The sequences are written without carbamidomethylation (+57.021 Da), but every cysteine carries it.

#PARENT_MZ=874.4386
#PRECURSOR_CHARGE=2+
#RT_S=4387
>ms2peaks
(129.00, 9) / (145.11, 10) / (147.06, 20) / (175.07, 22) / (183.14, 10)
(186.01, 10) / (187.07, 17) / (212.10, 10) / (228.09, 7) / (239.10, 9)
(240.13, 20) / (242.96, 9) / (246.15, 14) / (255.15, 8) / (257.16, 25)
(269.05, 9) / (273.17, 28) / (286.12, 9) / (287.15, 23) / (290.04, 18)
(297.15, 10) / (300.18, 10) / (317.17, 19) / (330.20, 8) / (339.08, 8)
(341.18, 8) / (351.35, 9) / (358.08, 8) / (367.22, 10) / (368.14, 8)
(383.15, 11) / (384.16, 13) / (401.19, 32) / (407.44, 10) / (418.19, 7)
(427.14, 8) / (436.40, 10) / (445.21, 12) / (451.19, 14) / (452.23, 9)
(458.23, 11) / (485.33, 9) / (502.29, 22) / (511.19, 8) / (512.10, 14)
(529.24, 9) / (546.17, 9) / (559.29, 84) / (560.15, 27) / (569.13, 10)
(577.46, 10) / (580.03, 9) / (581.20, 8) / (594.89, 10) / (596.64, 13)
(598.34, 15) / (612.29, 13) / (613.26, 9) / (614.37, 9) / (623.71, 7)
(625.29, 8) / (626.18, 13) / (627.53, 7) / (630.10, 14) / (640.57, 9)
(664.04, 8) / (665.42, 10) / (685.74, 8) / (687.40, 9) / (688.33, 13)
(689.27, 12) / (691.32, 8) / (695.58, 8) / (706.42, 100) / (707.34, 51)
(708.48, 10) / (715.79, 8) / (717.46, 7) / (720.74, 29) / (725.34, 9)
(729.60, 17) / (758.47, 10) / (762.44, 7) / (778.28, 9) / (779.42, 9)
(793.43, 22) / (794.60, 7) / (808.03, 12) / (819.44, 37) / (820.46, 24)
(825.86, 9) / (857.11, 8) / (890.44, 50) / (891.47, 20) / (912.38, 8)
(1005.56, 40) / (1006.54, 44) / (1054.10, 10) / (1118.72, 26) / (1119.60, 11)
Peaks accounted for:
mz,ion
145.11,b2
175.07,y1
228.09,y2-H2O
246.15,y2
255.15,b3-H2O
273.17,b3
300.18,y3-NH3
317.17,y3
383.15,b4-H2O
384.16,b4-NH3
401.19,b4
427.14,y4-H2O
445.21,y4
502.29,y5
511.19,b5-H2O
529.24,b5
559.29,y6
560.15,y6 13C
612.29,b6-H2O
688.33,y7-H2O
706.42,y7
707.34,y7 13C
725.34,b7-H2O
819.44,y8
820.46,y8 13C
890.44,y9
891.47,y9 13C
912.38,b9-NH3
1005.56,y10
1118.72,y11
1119.60,y11 13C
Best hit: SGQQQTLDALFGGQAAR
ID confidence: secure, 99%
Alternatives: n/a
PTMs: none; Formula: C73H118N24O26; Matched intensity: 48%; Bond coverage: 15 of 16; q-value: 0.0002; Order not fixed by the main ion series: S1-G2

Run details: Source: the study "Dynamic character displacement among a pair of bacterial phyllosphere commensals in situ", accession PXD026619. Species listed for the study: Rhizobium sp. Leaf68 and Sphingomonas sp. Leaf257. Peptides were produced with trypsin as the protease. MS2 spectra: HCD, acquired on Orbitrap Fusion. MS2 resolution: low (0.5 m/z tolerance).